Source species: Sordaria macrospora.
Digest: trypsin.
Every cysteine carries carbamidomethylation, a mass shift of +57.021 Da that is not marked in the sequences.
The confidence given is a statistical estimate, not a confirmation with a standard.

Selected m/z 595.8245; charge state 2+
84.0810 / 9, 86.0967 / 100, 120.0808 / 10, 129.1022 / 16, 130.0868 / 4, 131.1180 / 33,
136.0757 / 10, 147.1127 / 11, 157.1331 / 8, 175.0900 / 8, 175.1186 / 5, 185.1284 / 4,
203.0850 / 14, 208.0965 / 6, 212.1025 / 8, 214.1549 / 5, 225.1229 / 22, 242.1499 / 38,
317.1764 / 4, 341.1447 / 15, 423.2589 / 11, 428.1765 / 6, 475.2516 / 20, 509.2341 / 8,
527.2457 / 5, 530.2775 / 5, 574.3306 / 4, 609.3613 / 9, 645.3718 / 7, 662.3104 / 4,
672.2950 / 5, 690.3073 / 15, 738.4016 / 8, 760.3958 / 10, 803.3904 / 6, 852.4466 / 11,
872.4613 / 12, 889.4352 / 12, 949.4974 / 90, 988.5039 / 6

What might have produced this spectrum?
IQPNESVYIK (0.99)

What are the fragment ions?
* 84.08 = K-17 immonium
* 86.10 = L/I immonium
* 129.10 = y1-18
* 130.09 = y1-17
* 136.08 = Y immonium
* 147.11 = y1
* 212.10 = int. PN
* 214.15 = a2
* 225.12 = b2-17
* 242.15 = b2
* 341.14 = int. PNE
* 423.26 = y3
* 428.18 = int. PNES
* 475.25 = y8(2+)
* 527.25 = int. PNESV
* 530.28 = y9-18(2+)
* 609.36 = y5
* 690.31 = int. PNESVY
* 738.40 = y6
* 852.45 = y7
* 949.50 = y8

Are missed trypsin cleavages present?
No.

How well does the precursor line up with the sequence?
m/z (calc) = 595.8244; error = +0.1 ppm.

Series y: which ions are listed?
y1, y3, y5, y6, y7 and y8.